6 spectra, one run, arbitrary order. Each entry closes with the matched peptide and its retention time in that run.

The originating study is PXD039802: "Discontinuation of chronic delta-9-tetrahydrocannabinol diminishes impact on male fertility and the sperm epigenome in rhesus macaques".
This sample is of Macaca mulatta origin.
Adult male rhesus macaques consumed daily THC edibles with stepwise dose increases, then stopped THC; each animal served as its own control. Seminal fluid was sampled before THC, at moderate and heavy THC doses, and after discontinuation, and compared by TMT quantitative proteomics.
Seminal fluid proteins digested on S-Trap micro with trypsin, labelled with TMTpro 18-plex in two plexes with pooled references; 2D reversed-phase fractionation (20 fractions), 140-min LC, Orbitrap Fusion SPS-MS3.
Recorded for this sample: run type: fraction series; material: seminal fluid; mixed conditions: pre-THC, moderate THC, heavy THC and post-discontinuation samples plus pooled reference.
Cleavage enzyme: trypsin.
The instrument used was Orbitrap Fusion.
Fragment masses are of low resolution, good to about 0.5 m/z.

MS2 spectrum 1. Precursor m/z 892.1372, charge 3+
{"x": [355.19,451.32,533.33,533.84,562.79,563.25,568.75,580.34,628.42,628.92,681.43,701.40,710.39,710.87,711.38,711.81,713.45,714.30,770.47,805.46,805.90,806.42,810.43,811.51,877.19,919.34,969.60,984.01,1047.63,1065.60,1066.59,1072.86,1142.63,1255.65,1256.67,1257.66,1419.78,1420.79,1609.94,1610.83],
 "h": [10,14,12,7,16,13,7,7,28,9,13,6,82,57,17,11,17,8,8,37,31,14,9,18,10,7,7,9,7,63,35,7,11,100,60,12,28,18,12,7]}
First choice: [+304.2071]-TEEFPSFIPWAPSAETEK[+304.2071]
Chance of being right: 99%
Fragment assignments: y1 451.32, y7(2+) 533.33, y8(2+) 568.75, y2 580.34, b8(2+) 628.42, y3 681.43, y10-H2O(2+) 701.40, y10(2+) 710.39, b11(2+) 805.46, y4 810.43, b4 811.51, y7-H2O 1047.63, y7 1065.60, y7 iso1 1066.59, b7 1142.63, b8 1255.65, b8 iso1 1256.67, y10 1419.78, y10 iso1 1420.79, b11 1609.94, b11 iso1 1610.83
tR = 109.4 min

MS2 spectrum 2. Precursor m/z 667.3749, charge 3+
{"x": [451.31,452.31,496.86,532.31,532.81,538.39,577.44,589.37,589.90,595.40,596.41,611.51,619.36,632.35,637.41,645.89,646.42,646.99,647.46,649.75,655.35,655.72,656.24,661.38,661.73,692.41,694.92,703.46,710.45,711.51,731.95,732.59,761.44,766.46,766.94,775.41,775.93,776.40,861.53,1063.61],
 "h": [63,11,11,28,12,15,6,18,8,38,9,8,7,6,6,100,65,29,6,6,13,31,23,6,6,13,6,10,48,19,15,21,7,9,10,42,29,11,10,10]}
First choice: [+304.2071]-QSVIEMANLDGSK[+304.2071]
Chance of being right: 99%
Fragment assignments: y1 451.31, y1 iso1 452.31, b6(2+) 496.86, b7(2+) 532.31, y2 538.39, y3-H2O 577.44, b8(2+) 589.37, y3 595.40, y3 iso1 596.41, b3 619.36, b9(2+) 645.89, parent-H2O(3+) 661.38, y4-H2O 692.41, b10(2+) 703.46, y4 710.45, y4 iso1 711.51, b11(2+) or y11-H2O(2+) 731.95, b12-H2O(2+) 766.46, b12(2+) 775.41, b5 861.53, b7 1063.61
tR = 81.0 min

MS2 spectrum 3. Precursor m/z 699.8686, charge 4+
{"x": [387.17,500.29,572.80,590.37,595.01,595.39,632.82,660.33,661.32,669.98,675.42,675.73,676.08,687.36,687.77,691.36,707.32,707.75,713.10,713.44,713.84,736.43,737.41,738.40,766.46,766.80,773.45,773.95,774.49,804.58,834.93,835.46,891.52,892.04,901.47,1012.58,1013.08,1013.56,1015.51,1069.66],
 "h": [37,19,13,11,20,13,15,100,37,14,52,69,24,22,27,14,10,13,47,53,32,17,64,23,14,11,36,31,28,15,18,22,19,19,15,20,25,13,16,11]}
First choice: [+304.2071]-LDGFPPGRPSPENLNQIC[+57.0215]LPDR
Chance of being right: 99%
Fragment assignments: y3 387.17, y4 500.29, b8(2+) 572.80, b3 590.37, y5 660.33, y5 iso1 661.32, b11(2+) 713.44, y19(3+) 736.43, b4 737.41, b4 iso1 738.40, y6 773.45, b13(2+) 834.93, b14(2+) 891.52, y7 901.47, b16(2+) 1012.58, y8 1015.51
tR = 87.4 min

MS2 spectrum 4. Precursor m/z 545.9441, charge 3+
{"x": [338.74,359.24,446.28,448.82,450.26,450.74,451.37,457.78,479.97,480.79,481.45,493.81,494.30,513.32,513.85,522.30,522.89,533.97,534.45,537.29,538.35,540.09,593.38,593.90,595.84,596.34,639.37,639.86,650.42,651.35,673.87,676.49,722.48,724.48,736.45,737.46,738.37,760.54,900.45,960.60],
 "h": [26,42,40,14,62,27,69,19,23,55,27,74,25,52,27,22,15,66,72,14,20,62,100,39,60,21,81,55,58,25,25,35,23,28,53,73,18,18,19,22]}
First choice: [+304.2071]-LSC[+57.0215]AYSGFSSPR
Chance of being right: 99%
Fragment assignments: y3 359.24, y4 446.28, y8(2+) 450.74, b6(2+) 493.81, b7-H2O(2+) 513.32, b7(2+) 522.30, parent-H2O(3+) 540.09, y5 593.38, b8(2+) 595.84, b9(2+) 639.37, y6 650.42, y6 iso1 651.35, b10-H2O(2+) 673.87, b11-H2O(2+) 722.48, b4 736.45, y7 737.46, y7 iso1 738.37, y8 900.45
tR = 67.0 min

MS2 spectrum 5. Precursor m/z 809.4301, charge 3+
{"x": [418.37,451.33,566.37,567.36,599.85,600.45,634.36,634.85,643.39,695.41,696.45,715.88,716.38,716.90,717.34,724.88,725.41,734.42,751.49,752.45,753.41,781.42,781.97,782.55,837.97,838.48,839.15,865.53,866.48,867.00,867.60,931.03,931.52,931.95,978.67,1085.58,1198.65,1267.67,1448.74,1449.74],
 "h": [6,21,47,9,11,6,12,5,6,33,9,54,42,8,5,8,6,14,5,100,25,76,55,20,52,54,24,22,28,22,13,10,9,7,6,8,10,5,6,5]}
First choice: [+304.2071]-IYC[+57.0215]TGGELSYLLGEDK[+304.2071]
Chance of being right: 99%
Fragment assignments: b1 418.37, y1 451.33, y2 566.37, y2 iso1 567.36, b8(2+) 599.85, b9-H2O(2+) 634.36, b9(2+) 643.39, y3 695.41, y3 iso1 696.45, b10-H2O(2+) 715.88, b10(2+) 724.88, y4-H2O 734.42, y4 752.45, y4 iso1 753.41, b11(2+) 781.42, b12(2+) 837.97, y5 865.53, b13(2+) 866.48, b14(2+) 931.03, y6 978.67, b7 1085.58, b8 1198.65, b9-H2O 1267.67, b10 1448.74, b10 iso1 1449.74
tR = 106.2 min

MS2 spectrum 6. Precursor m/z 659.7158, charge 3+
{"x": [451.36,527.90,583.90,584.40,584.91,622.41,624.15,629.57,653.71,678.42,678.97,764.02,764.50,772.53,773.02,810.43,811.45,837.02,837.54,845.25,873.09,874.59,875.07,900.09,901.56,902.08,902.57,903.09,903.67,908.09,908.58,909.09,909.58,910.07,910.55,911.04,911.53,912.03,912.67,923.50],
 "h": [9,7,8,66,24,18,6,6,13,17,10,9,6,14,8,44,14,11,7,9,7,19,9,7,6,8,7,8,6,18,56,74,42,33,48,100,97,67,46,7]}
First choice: [+304.2071]-EC[+57.0215]TDLK[+304.2071]GNK[+304.2071]
Chance of being right: 99%
Fragment assignments: y1 451.36, y4(2+) 527.90, y5(2+) 584.40, y3 622.41, parent-H2O(3+) 653.71, b6(2+) 678.42, y8(2+) 772.53, b4 810.43, b4 iso1 811.45, b5 923.50
tR = 46.8 min